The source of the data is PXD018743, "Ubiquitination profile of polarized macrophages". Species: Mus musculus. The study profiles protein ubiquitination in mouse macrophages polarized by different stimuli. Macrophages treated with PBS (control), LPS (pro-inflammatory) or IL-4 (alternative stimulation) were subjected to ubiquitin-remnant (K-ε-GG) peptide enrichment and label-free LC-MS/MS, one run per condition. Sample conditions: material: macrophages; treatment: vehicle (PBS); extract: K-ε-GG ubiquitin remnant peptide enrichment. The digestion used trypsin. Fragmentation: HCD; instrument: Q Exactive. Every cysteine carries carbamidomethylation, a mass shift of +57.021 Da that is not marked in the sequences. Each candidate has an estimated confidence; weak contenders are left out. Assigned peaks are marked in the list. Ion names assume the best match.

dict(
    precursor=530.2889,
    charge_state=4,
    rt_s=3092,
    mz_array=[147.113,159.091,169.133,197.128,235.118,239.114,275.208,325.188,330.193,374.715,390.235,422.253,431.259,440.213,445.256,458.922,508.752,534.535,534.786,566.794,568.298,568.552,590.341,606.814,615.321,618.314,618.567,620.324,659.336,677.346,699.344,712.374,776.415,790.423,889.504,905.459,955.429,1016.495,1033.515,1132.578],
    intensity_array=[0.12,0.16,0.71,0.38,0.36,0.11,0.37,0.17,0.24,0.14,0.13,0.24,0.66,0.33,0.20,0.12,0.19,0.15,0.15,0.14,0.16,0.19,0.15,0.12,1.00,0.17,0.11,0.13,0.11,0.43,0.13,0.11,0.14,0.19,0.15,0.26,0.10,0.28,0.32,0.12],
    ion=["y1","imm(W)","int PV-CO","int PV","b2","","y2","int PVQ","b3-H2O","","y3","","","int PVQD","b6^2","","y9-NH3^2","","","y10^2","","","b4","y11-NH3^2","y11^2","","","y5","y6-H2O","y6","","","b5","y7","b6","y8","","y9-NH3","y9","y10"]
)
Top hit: HPLK(gg)WLPVQDLGTEDKK
Certainty: confident
Modified residues: a diglycine remnant of ubiquitin on K4
Formula: C96H152N26O28
Monoisotopic mass: 2117.1269 Da
Share of listed intensity explained: 73%
Cleavages seen: 13 of 16
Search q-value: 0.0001
Protein match: Signal peptidase complex subunit 1 (Spcs1, Q9D958)
Protein positions: 132-148
Neutral mass: 2117.126 Da
Residues whose order the peaks leave open: H1-P2, L3-K4, T13-E14